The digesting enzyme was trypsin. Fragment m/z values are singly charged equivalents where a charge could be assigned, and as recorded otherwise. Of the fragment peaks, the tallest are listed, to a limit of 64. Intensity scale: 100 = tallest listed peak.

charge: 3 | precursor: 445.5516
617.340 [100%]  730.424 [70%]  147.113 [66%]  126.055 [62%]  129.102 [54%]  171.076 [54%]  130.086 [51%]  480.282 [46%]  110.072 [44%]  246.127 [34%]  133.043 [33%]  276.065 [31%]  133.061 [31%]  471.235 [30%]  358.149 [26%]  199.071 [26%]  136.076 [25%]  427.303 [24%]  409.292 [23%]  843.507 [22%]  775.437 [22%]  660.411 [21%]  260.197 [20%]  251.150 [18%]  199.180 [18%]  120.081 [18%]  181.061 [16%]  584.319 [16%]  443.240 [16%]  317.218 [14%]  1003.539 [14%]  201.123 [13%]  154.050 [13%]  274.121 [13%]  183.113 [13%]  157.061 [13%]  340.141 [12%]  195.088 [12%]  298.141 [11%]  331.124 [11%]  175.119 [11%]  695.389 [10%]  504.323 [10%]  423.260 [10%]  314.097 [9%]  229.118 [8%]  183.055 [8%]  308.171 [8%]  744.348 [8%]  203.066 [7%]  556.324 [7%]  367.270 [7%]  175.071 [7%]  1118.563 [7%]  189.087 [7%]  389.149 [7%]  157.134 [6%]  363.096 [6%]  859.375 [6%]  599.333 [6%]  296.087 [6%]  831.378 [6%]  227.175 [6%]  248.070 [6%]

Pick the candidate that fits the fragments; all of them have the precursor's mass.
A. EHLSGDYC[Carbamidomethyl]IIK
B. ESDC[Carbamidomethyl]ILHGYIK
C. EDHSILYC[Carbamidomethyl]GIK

Answer: B
Series b and y, matched ions: 2 for A, 9 for B and 3 for C.

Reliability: 99%
Labelled peaks:
m/z 617.340: y5
m/z 730.424: y6
m/z 147.113: y1
m/z 129.102: y1-H2O
m/z 130.086: y1-NH3
m/z 480.282: y4
m/z 110.072: immonium H
m/z 133.043: immonium C(cam)
m/z 471.235: internal-LHGY
m/z 358.149: internal-HGY
m/z 199.071: b2-H2O
m/z 136.076: immonium Y
m/z 843.507: y7
m/z 260.197: y2
m/z 1003.539: y8
m/z 423.260: y3
m/z 314.097: b3-H2O
m/z 308.171: internal-LHG
m/z 1118.563: y9
m/z 189.087: a2
m/z 389.149: internal-DC[Carbamidomethyl]I
m/z 363.096: internal-SDC[Carbamidomethyl]